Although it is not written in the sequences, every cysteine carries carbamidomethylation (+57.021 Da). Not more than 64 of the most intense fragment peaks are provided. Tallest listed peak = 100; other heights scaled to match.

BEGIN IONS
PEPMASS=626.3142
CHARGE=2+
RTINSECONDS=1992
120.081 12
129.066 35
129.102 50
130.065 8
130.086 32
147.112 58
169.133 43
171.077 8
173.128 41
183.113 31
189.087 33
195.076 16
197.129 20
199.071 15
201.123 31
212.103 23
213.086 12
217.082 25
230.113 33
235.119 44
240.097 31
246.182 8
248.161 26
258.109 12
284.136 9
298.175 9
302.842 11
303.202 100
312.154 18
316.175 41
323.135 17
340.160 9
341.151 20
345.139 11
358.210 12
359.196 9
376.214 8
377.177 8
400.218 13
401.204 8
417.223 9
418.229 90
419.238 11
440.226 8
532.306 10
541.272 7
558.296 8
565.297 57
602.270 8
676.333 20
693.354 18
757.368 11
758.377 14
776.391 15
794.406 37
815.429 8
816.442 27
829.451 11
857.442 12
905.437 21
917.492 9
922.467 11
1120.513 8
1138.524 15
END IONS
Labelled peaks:
ion	m/z
y1	147.112
y2	246.182
y3	303.202
y4	418.229
y5	565.297
y6	693.354
y7	794.406
y8	922.467
b2	201.123
y1-H2O	129.102
y1-NH3	130.086
y4-H2O	400.218
y4-NH3	401.204
y6-NH3	676.333
y7-H2O	776.391
y8-NH3	905.437
b2-H2O	183.113
b3-H2O	312.154
a2	173.128
int(SE-CO)	189.087
int(SE-H2O)	199.071
int(QT-H2O)	212.103
int(SE)	217.082
int(QT)	230.113
int(EQ-H2O)	240.097
int(EQ)	258.109
int(SEQ)	345.139
imm F	120.081
Assignment: ISEQTQFN[Deamidated]GVK
ID confidence: confident
Chemical formula: C54H86N14O20 | Mass error: -0.3 ppm | Intensity explained: 61% | Backbone bonds with an ion: 9 of 10 | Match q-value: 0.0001 | Order not shown by the fragments: I1-S2

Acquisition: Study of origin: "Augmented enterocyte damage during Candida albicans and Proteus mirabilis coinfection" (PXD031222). The study covers Candida albicans and Proteus mirabilis HI4320. Experimental condition: strain: HI4320; medium: KBM cell culture medium; treatment: none (unconditioned medium); time: 5 h. Digest: trypsin. MS instrument: Q Exactive HF.